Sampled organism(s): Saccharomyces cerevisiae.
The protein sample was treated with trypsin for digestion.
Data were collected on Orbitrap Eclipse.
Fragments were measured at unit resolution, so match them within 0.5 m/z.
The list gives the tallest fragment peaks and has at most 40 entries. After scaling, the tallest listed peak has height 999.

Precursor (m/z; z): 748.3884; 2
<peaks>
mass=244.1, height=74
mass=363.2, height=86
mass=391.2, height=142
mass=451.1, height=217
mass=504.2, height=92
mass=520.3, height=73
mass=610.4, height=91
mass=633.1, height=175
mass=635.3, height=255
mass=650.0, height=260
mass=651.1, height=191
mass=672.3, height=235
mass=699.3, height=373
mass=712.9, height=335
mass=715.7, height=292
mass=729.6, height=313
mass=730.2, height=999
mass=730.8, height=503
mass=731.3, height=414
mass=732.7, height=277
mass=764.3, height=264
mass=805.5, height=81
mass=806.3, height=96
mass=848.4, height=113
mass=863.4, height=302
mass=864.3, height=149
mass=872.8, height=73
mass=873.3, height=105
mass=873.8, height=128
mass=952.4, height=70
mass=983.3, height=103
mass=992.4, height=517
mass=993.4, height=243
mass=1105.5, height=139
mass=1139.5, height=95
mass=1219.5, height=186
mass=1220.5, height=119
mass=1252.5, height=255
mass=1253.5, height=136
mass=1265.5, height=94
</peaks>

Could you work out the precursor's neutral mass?
Taking the proton mass 1.00728 off the m/z and then multiplying by 2 gives 1494.762 Da.

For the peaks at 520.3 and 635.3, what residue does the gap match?
The separation is 115.0, consistent with aspartate (D) at residue mass 115.0.

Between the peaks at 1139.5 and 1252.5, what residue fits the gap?
Measured gap 113.0 versus residue mass 113.1: a match to leucine or isoleucine (L/I).

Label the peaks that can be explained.
244.1	y2
520.3	y4
635.3	y5
764.3	y6
863.4	y7
992.4	y8
1105.5	y9
1219.5	y10
610.4	y10++
391.2	b3
504.2	b4
633.1	b5
1139.5	b9
1252.5	b10
363.2	a3
864.3	y7 isotope
993.4	y8 isotope
1220.5	y10 isotope
1253.5	b10 isotope

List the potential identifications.
LYNIEVEDYLPK, confident, 99%

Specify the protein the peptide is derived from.
General transcription and DNA repair factor IIH helicase subunit XPD/RAD3 (RAD3, P06839), residues 162 to 173.

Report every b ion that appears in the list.
b3, b4, b5, b9 and b10.

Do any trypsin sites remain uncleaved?
Zero missed sites.

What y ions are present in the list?
y2, y4, y5, y6, y7, y8, y9 and y10.